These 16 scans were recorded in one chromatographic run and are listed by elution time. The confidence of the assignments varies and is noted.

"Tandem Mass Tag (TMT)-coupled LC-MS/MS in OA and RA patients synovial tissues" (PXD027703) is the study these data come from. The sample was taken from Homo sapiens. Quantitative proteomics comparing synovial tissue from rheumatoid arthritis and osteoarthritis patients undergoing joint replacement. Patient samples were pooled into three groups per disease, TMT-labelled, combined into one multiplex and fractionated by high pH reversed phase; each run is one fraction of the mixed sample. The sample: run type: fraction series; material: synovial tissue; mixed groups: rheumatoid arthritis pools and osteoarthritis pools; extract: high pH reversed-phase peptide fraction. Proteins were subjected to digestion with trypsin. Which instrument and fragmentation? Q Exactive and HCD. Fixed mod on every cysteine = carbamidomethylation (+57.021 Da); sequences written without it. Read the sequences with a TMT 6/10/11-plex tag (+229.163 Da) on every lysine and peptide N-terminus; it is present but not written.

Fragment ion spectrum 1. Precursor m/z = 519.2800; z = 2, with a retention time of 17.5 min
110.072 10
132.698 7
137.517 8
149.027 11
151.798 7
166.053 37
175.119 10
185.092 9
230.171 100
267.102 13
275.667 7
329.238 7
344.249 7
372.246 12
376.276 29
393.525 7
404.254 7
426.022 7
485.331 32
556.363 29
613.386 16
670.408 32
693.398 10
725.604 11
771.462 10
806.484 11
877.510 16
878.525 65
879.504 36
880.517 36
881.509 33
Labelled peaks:
166.053	y1 +M[Oxidation]
267.102	y2 +T
372.246	b2 +AA
485.331	b3 +L
556.363	b4 +A
613.386	b5 +G
670.408	b6 +G
771.462	b7 +T
344.249	a2
230.171	intact tag
First choice: AALAGGTTM[Oxidation] (0.99)
Error: +2.8 ppm

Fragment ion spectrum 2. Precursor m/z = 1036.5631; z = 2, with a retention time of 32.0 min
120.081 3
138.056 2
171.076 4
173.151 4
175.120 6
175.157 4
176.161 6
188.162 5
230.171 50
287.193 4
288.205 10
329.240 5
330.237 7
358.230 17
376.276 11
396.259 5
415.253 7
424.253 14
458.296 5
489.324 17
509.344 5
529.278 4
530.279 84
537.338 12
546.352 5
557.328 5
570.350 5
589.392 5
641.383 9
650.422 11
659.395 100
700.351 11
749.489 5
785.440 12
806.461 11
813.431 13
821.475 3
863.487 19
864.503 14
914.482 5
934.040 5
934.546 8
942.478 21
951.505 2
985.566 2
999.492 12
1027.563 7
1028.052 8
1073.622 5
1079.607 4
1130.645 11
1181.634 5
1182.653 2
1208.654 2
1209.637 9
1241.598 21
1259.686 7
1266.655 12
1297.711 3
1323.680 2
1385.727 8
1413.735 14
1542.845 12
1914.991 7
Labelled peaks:
376.276	y1 +K
489.324	y2 +P[Oxidation]
546.352	y3 +G
659.395	y4 +P[Oxidation]
806.461	y5 +F
863.487	y6 +G
1073.622	y8 +PI
1130.645	y9 +G
1259.686	y10 +E
1542.845	y13 +P[Oxidation]GI
358.230	b1 +Q
415.253	b2 +G
530.279	b3 +D
700.351	b5 +P[Oxidation]G
813.431	b6 +I
942.478	b7 +E
999.492	b8 +G
1209.637	b10 +PI
1266.655	b11 +G
1413.735	b12 +F
641.383	y4-H2O
330.237	a1
785.440	a6
914.482	a7
1181.634	a10
1385.727	a12
1027.563	parent-H2O(2+)
1028.052	parent-NH3(2+)
171.076	int(P[Oxidation]G)
120.081	imm F
230.171	intact tag
First choice: QGDP[Oxidation]GIEGPIGFP[Oxidation]GP[Oxidation]K (0.75) or other (0.25)

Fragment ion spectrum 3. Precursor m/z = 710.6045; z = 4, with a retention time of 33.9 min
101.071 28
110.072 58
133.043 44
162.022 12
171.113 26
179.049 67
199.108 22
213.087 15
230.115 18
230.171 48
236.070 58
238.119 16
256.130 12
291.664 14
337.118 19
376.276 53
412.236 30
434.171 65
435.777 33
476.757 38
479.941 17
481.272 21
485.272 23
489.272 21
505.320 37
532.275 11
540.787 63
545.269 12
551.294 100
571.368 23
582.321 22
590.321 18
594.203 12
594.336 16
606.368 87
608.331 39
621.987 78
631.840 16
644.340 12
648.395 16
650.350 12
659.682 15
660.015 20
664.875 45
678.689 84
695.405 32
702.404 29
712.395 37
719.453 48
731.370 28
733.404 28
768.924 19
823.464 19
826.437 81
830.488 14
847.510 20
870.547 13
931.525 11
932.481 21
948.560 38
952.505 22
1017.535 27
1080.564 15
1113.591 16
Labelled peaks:
179.049	y1 +C
236.070	y2 +G
337.118	y3 +T
434.171	y4 +P
594.203	y5 +C
870.547	b4
435.777	b4(2+)
608.331	b8(2+)
664.875	b9(2+) +L
733.404	b10(2+) +H
489.272	b10(3+)
768.924	b11(2+) +A
826.437	b12(2+) +D
551.294	b12(3+)
932.481	b14(2+) +PD
621.987	b14(3+)
659.682	b15(3+) +L
1017.535	b16(2+) +G
678.689	b16(3+)
171.113	int(LG)
199.108	int(PT)
213.087	int(PD)
238.119	int(PTG-H2O)
256.130	int(PTG)
110.072	imm H
133.043	imm C(cam)
230.171	intact tag
660.015	b15(3+) isotope
First choice: KAPDAGGCLHADPDLGVLCPTGC (0.99)
Error: +0.7 ppm
Protein's organism: Homo sapiens

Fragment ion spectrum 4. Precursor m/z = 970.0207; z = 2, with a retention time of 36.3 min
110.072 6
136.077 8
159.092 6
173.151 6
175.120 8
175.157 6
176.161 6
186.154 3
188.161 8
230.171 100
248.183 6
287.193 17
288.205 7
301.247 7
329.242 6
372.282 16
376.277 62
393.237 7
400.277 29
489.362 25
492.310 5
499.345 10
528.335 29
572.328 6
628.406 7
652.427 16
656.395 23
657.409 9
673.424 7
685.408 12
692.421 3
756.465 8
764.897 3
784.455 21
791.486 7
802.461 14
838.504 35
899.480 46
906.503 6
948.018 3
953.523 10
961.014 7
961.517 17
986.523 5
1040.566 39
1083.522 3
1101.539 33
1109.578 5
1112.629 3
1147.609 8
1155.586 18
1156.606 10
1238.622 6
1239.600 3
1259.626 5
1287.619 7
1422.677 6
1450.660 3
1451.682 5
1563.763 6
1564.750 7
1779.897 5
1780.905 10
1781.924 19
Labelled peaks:
376.277	y1 +K
489.362	y2 +L
652.427	y3 +Y
838.504	y4 +W
953.523	y5 +D
1040.566	y6 +S
1155.586	y7 +N[Deamidated]
287.193	b1 +G
400.277	b2 +L
528.335	b3 +Q
656.395	b4 +Q
784.455	b5 +Q
899.480	b6 +N[Deamidated]
986.523	b7 +S
1101.539	b8 +D
1287.619	b9 +W
1563.763	b11 +YL
1083.522	b8-H2O
372.282	a2
1259.626	a9
961.014	parent-H2O(2+)
961.517	parent-NH3(2+)
136.077	imm Y
159.092	imm W
230.171	intact tag
First choice: GLQQQN[Deamidated]SDWYLK (0.99)
Error: +0.8 ppm
Protein's organism: Homo sapiens

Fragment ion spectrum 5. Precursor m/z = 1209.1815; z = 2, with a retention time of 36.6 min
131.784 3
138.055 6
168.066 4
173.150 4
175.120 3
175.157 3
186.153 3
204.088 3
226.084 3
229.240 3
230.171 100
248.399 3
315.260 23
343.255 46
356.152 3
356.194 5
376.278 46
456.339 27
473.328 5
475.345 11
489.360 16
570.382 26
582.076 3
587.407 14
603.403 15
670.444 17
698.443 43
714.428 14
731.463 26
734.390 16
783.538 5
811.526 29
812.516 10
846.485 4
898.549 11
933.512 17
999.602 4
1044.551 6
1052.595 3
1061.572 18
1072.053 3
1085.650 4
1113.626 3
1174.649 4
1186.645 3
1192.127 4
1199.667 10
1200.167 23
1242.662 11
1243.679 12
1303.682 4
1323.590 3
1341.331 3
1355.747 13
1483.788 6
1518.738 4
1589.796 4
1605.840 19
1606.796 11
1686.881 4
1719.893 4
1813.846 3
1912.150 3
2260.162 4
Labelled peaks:
376.278	y1 +K
489.360	y2 +L
603.403	y3 +N
731.463	y4 +Q
846.485	y5 +D
933.512	y6 +S
1061.572	y7 +Q
1174.649	y8 +I
1303.682	y9 +E
1606.796	y12 +STN[Deamidated]
1719.893	y13 +I
343.255	b1 +I
456.339	b2 +I
570.382	b3 +N
698.443	b4 +Q
811.526	b5 +I
898.549	b6 +S
999.602	b7 +T
1243.679	b9 +N[Deamidated]E
1686.881	b13
714.428	y4-NH3
1044.551	y7-NH3
1589.796	y12-NH3
315.260	a1
670.444	a4
1200.167	parent-H2O(2+)
356.194	int(INQ)
230.171	intact tag
First choice: IINQISTN[Deamidated]EIQSDQNLK (0.85) or other (0.15)
Error: +11.1 ppm
Protein's organism: Homo sapiens

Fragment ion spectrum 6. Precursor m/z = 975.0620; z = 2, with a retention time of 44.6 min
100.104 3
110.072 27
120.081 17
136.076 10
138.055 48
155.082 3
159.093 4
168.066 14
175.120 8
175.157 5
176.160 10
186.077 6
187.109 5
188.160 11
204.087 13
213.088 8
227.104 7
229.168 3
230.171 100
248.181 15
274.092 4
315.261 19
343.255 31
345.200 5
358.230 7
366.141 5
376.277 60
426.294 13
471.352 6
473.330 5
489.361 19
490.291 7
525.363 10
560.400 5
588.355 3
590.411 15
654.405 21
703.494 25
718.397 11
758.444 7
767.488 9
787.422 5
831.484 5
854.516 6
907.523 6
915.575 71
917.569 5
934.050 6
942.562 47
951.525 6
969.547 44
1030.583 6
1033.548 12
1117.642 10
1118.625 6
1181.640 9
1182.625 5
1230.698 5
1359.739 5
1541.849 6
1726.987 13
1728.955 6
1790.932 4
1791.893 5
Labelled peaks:
376.277	y1 +K
489.361	y2 +L
590.411	y3 +T
703.494	y4 +L
915.575	y6 +PD
1030.583	y7 +D
1117.642	y8 +S
1230.698	y9 +I
1359.739	y10 +E
343.255	b1 +L
490.291	b2 +M[Oxidation]
718.397	b4 +VE
831.484	b5 +I
1033.548	b7 +SD
471.352	y2-H2O
426.294	b2-CH4SO
525.363	b3-CH4SO
654.405	b4-CH4SO
767.488	b5-CH4SO
854.516	b6-CH4SO
969.547	b7-CH4SO
315.261	a1
942.562	parent-CH4SO(2+)
230.171	intact tag
First choice: LM[Oxidation]VEISDPDLTLK at M+1 (0.99)
Protein's organism: Homo sapiens

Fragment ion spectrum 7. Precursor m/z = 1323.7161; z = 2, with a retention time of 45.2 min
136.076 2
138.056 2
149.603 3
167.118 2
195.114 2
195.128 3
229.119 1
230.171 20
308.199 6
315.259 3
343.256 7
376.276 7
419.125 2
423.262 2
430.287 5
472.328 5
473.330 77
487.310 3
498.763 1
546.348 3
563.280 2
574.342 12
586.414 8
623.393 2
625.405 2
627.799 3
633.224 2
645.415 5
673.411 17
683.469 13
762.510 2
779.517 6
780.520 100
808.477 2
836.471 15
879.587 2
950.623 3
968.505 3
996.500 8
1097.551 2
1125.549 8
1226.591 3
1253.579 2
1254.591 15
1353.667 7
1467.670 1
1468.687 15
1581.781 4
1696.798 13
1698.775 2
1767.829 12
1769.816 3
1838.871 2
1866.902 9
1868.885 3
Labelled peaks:
376.276	y1 +K
473.330	y2 +P
586.414	y3 +L
683.469	y4 +P
780.520	y5 +P
879.587	y6 +V
950.623	y7 +A
343.256	b1 +L
430.287	b2 +S
487.310	b3 +G
574.342	b4 +S
673.411	b5 +V
836.471	b6 +Y
996.500	b7 +C
1125.549	b8 +E
1254.591	b9 +E
1353.667	b10 +V
1468.687	b11 +D
1581.781	b12 +I
1696.798	b13 +D
1767.829	b14 +A
1866.902	b15 +V
315.259	a1
546.348	a4
645.415	a5
808.477	a6
968.505	a7
1097.551	a8
1226.591	a9
167.118	int(PP-CO)
195.114	int(PP)
229.119	int(EV)
308.199	int(PPL)
419.125	int(CEE)
136.076	imm Y
230.171	intact tag
First choice: LSGSVYCEEVDIDAVPPLPK (0.99)
Error: +5.6 ppm
Protein's organism: Homo sapiens

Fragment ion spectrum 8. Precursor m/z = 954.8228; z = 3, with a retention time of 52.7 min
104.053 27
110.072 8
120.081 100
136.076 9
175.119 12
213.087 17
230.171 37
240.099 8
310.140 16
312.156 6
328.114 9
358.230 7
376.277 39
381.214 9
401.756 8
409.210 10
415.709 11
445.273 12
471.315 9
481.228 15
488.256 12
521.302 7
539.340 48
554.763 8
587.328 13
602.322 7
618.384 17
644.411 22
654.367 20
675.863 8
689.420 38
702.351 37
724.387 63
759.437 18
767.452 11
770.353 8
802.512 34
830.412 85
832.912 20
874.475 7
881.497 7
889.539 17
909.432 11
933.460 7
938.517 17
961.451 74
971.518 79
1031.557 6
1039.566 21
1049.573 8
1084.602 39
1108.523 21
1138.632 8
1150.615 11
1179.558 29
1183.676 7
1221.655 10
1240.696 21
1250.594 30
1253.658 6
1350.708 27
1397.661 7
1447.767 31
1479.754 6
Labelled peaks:
376.277	y1 +K
539.340	y2 +Y
654.367	y3 +D
767.452	y4 +L
881.497	y5 +N
938.517	y6 +G
1039.566	y7 +T
1138.632	y8 +V
1253.658	y9 +D
1350.708	y10 +P
675.863	y10(2+)
488.256	b2 +EE
587.328	b3 +V
702.351	b4 +D
830.412	b5 +Q
961.451	b6 +M
1108.523	b7 +F
1179.558	b8 +A
1250.594	b9 +A
1397.661	b10 +F
933.460	a6
213.087	int(PD)
312.156	int(PDV)
104.053	imm M
120.081	imm F
136.076	imm Y
230.171	intact tag
First choice: EEVDQMFAAFP[Oxidation]PDVTGNLDYK at M+2 (0.90)
Protein's organism: Homo sapiens

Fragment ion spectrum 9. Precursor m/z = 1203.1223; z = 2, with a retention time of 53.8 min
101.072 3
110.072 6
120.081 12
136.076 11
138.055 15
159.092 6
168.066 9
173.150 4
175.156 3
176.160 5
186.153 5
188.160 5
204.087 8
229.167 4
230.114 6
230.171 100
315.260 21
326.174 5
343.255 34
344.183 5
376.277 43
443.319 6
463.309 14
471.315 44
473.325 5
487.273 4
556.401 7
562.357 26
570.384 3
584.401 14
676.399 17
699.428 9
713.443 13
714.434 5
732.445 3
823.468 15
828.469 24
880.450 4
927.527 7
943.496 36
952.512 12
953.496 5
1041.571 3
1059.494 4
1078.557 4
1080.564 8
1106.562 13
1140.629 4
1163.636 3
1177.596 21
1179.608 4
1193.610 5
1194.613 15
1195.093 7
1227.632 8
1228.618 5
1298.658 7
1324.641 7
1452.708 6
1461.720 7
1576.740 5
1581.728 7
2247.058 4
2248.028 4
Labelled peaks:
376.277	y1 +K
562.357	y2 +W
676.399	y3 +N
823.468	y4 +F
952.512	y5 +E
1080.564	y6 +Q
1227.632	y7 +F
343.255	b1 +L
471.315	b2 +Q
584.401	b3 +L
713.443	b4 +E
828.469	b5 +D
943.496	b6 +D
1106.562	b7 +Y
1177.596	b8 +A
1452.708	b10 +FQ
315.260	a1
443.319	a2
556.401	a3
1193.610	parent-H2O(2+)
101.072	imm Q
120.081	imm F
136.076	imm Y
159.092	imm W
230.171	intact tag
First choice: LQLEDDYAFQEFNWK at M+1 (0.99)
Protein's organism: Homo sapiens

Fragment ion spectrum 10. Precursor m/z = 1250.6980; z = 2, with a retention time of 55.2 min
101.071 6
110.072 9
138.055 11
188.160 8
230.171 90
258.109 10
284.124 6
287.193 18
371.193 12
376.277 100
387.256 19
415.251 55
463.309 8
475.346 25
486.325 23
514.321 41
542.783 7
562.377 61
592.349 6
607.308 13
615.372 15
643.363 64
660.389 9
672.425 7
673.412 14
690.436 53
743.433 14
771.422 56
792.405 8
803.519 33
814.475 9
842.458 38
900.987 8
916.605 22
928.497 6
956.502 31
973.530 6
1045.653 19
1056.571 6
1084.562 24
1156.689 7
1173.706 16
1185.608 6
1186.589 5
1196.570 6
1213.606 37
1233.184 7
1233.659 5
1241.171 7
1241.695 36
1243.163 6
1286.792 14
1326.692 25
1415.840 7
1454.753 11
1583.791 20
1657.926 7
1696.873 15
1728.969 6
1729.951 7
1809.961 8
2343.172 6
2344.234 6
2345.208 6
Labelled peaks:
376.277	y1 +K
475.346	y2 +V
562.377	y3 +S
690.436	y4 +Q
803.519	y5 +I
916.605	y6 +L
1045.653	y7 +E
1173.706	y8 +Q
1286.792	y9 +L
1415.840	y10 +E
1657.926	y12 +NQ
1728.969	y13 +A
287.193	b1 +G
415.251	b2 +Q
514.321	b3 +V
643.363	b4 +E
771.422	b5 +Q
842.458	b6 +A
956.502	b7 +N
1084.562	b8 +Q
1213.606	b9 +E
1326.692	b10 +L
1454.753	b11 +Q
1583.791	b12 +E
1696.873	b13 +L
1809.961	b14 +I
672.425	y4-H2O
673.412	y4-NH3
1156.689	y8-NH3
1196.570	b9-NH3
387.256	a2
486.325	a3
615.372	a4
1056.571	a8
1185.608	a9
1241.695	parent-NH3(2+)
258.109	int(EQ)
371.193	int(QEL)
101.071	imm Q
230.171	intact tag
First choice: GQVEQANQELQELIQSVK at M+1 (0.99)
Protein's organism: Homo sapiens

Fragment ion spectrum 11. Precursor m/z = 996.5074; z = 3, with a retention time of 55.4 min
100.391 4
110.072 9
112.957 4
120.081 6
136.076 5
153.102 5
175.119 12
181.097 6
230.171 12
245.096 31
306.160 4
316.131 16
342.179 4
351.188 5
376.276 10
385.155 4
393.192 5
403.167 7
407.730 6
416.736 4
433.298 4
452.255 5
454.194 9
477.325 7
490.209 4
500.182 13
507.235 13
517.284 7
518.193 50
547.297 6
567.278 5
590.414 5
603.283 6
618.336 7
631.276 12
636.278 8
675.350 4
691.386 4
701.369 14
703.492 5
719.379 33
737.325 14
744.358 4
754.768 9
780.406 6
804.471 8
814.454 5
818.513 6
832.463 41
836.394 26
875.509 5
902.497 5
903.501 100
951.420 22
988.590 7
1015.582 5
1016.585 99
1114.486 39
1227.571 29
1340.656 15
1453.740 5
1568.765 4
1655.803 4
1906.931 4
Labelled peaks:
175.119	y1 +R
306.160	y2 +M
393.192	y3 +S
507.235	y4 +N
636.278	y5 +E
737.325	y6 +T
836.394	y7 +V
951.420	y8 +D
1114.486	y9 +Y
1227.571	y10 +L
1340.656	y11 +L
1453.740	y12 +L
1568.765	y13 +D
1655.803	y14 +S
517.284	b3 +GTE
618.336	b4 +T
719.379	b5 +T
832.463	b6 +L
903.501	b7 +A
1016.585	b8 +L
490.209	y4-NH3
1906.931	y17-CH4SO
701.369	b5-H2O
814.454	b6-H2O
691.386	a5
804.471	a6
875.509	a7
988.590	a8
245.096	int(PM[Oxidation])
316.131	int(PM[Oxidation]A)
403.167	int(PM[Oxidation]AS)
518.193	int(PM[Oxidation]ASD)
631.276	int(PM[Oxidation]ASDL)
136.076	imm Y
230.171	intact tag
First choice: GTETTLALPM[Oxidation]ASDLLLYDVTENSMR at M+1 (0.80) or GTETTLALP[Oxidation]MASDLLLYDVTENSMR at M+1 (0.20)
The site of the modification is ambiguous.
Protein's organism: Homo sapiens

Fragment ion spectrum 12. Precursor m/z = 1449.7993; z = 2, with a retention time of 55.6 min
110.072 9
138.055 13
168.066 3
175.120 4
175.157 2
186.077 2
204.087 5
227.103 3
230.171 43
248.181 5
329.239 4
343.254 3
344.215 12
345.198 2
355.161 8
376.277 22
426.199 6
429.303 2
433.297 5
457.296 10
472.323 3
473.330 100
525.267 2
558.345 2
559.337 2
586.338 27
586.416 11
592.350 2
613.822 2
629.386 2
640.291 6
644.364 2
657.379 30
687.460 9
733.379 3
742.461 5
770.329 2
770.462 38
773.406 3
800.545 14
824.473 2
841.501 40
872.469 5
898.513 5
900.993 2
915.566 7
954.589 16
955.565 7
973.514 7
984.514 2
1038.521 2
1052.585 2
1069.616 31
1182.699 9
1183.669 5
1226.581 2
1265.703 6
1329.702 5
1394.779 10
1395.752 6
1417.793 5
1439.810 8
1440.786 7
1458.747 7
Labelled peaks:
376.277	y1 +K
473.330	y2 +P
586.416	y3 +L
687.460	y4 +T
800.545	y5 +L
915.566	y6 +D
1439.810	y11
344.215	b1 +N
457.296	b2 +L
586.338	b3 +E
657.379	b4 +A
770.462	b5 +L
841.501	b6 +A
954.589	b7 +L
1069.616	b8 +D
1182.699	b9 +L
1329.702	b10 +M[Oxidation]
1458.747	b11 +E
824.473	b6-NH3
1052.585	b8-NH3
1394.779	b11-CH4SO
429.303	a2
558.345	a3
629.386	a4
1440.786	parent-NH3(2+)
227.103	int(EP)
355.161	int(PEQ)
426.199	int(PEQA)
525.267	int(PEQAV)
640.291	int(PEQAVD)
230.171	intact tag
First choice: NLEALALDLM[Oxidation]EPEQAVDLTLPK at M+1 (0.90) or NLEALALDLM[Oxidation]EPEQ[Deamidated]AVDLTLPK (0.10)
A deamidated peptide is hard to tell from a heavier isotope of the unmodified one.
Protein's organism: Homo sapiens

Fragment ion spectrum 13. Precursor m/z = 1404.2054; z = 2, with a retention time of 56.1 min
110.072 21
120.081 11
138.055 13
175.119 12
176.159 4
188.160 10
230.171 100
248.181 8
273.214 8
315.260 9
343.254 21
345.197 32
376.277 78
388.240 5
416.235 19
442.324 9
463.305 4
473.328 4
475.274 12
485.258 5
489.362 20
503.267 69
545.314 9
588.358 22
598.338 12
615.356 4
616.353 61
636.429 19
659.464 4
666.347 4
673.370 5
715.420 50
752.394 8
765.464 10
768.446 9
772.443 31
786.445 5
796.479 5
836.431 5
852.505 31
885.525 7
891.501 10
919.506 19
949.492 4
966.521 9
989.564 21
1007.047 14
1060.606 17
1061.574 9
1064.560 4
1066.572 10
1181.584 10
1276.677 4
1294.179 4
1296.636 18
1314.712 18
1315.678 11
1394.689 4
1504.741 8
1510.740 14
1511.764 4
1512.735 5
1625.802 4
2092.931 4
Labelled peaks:
376.277	y1 +K
489.362	y2 +L
636.429	y3 +F
852.505	y5 +SE
989.564	y6 +H
1060.606	y7 +A
1276.677	y9 +SE
1625.802	y12 +DSF
345.197	b1 +D
416.235	b2 +A
503.267	b3 +S
616.353	b4 +I
715.420	b5 +V
772.443	b6 +G
919.506	b7 +F
1066.572	b8 +F
1296.636	b10 +DD
485.258	b3-H2O
598.338	b4-H2O
1512.735	b12-H2O
388.240	a2
475.274	a3
588.358	a4
1394.689	parent-H2O(2+)
110.072	imm H
120.081	imm F
230.171	intact tag
First choice: DASIVGFFDDSFSEAHSEFLK at M+1 (0.99)
Protein's organism: Homo sapiens

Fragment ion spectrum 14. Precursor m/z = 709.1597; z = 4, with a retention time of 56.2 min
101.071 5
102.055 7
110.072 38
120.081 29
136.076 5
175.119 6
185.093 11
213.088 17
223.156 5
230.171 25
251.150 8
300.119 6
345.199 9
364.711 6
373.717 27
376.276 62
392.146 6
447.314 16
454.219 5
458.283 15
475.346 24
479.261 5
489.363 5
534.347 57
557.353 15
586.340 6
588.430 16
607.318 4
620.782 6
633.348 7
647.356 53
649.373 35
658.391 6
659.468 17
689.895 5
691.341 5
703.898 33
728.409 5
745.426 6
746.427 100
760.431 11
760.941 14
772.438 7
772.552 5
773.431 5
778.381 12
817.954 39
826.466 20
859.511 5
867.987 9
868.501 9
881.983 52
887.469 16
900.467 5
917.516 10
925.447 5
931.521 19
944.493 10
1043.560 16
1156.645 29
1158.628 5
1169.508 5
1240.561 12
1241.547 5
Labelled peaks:
376.276	y1 +K
447.314	y2 +A
534.347	y3 +S
649.373	y4 +D
746.427	y5 +P
373.717	y5(2+)
859.511	y6 +I
345.199	b1 +D
458.283	b2 +I
557.353	b3 +V
772.438	b5 +TN
887.469	b6 +N[Deamidated]
944.493	b7 +G
1043.560	b8 +V
1156.645	b9 +I
647.356	b10(2+) +H
703.898	b11(2+) +L
817.954	b13(2+) +ID
881.983	b14(2+) +Q
931.521	b15(2+) +V
728.409	y5-H2O
364.711	y5-H2O(2+)
185.093	int(PD-CO)
213.088	int(PD)
223.156	int(IH-CO)
251.150	int(IH)
300.119	int(PDS)
479.261	int(HLID)
101.071	imm Q
110.072	imm H
230.171	intact tag
First choice: DIVTNN[Deamidated]GVIHLIDQVLIPDSAK (0.85) or DIVTN[Deamidated]NGVIHLIDQVLIPDSAK (0.15)
The site of the modification is ambiguous.
Error: +3.3 ppm
Protein's organism: Homo sapiens

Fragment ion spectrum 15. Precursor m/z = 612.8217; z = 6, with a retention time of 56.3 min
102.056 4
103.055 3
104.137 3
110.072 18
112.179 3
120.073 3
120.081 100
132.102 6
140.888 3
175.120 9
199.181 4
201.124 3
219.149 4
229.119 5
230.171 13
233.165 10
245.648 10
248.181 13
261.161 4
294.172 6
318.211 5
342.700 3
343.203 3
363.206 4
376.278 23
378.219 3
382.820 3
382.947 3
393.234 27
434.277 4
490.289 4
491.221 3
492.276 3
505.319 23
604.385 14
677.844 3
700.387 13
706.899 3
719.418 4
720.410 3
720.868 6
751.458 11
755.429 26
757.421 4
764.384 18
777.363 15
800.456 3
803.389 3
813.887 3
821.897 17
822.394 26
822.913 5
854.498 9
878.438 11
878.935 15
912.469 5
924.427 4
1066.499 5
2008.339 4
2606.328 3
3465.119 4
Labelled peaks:
175.120	y1 +R
700.387	y6
912.469	y8 +PD
720.868	y13(2+)
764.384	y14(2+) +S
821.897	y15(2+) +D
878.438	y16(2+) +I
393.234	b1 +Y
490.289	b2 +P
755.429	b5 +PPA
854.498	b6 +V
201.124	int(VE-CO)
229.119	int(VE)
233.165	int(FL-CO)
261.161	int(FL)
363.206	int(PPPA)
102.056	imm E
110.072	imm H
120.081	imm F
230.171	intact tag
822.394	y15(2+) isotope
878.935	y16(2+) isotope
First choice: YPPPAVESDAADIVFLIDSSEGVRPDGFAHIR at M+2 (0.90)
Protein's organism: Homo sapiens

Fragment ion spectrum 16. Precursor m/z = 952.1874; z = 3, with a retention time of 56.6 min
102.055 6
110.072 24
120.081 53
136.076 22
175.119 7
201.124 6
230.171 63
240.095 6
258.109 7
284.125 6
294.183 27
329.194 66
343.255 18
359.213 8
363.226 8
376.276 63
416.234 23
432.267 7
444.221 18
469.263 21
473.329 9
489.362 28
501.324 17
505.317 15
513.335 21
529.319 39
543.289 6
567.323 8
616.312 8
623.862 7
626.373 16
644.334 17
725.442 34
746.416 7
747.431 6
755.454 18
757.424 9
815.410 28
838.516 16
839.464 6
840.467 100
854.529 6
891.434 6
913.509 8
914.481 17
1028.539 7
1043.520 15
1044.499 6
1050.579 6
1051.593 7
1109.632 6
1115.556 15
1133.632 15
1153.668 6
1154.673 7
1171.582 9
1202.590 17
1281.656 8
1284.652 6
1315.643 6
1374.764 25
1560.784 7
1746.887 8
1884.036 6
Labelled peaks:
376.276	y1 +K
513.335	y2 +H
755.454	y4 +LE
854.529	y5 +V
1153.668	y8 +EGL
359.213	b1 +E
616.312	b3 +QE
815.410	b5 +AQ
914.481	b6 +V
1043.520	b7 +E
1171.582	b8 +Q
1284.652	b9 +L
469.263	b2-H2O
102.055	imm E
110.072	imm H
230.171	intact tag
1154.673	y8 isotope
First choice: EQEAQVEQLLGM[Oxidation]VEGLVLEHK at M+1 (0.99)
Protein's organism: Homo sapiens